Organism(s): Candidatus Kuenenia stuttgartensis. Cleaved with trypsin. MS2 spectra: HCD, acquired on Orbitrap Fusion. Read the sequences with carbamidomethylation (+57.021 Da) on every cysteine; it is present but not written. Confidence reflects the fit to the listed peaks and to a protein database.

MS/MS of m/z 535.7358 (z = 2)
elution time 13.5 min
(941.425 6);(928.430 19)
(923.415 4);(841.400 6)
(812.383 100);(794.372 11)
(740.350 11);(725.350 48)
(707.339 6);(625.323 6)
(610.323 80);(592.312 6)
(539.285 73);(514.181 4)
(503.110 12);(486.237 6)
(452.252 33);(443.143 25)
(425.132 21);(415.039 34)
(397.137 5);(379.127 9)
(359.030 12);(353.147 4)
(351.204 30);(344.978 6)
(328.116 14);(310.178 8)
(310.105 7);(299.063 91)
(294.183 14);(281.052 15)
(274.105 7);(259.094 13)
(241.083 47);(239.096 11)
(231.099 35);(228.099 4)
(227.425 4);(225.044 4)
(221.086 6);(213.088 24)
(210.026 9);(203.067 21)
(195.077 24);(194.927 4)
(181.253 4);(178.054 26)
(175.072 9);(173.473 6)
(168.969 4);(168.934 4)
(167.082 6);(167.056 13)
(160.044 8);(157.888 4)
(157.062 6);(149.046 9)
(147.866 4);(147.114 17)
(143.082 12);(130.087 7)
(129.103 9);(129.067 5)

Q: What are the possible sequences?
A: EESDASTGFK
Posterior probability: 0.99

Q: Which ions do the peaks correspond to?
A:
y1 +K 147.11
y2 +F 294.18
y3 +G 351.20
y4 +T 452.25
y5 +S 539.29
y6 +A 610.32
y7 +D 725.35
y8 +S 812.38
y9 +E 941.43
b2 +EE 259.09
y1-18 129.10
y1-17 130.09
y6-18 592.31
y7-18 707.34
y8-18 794.37
y9-18 923.42
b2-18 241.08
b3-18 328.12
b4-18 443.14
b5-18 514.18
a2 231.10
SD-28 internal 175.07
SD internal 203.07
SDA internal 274.11

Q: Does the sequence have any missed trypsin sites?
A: No site was missed.

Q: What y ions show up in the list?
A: y1, y2, y3, y4, y5, y6, y7, y8 and y9.

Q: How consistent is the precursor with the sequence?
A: The computed m/z is 535.7355; the error is therefore +0.6 ppm.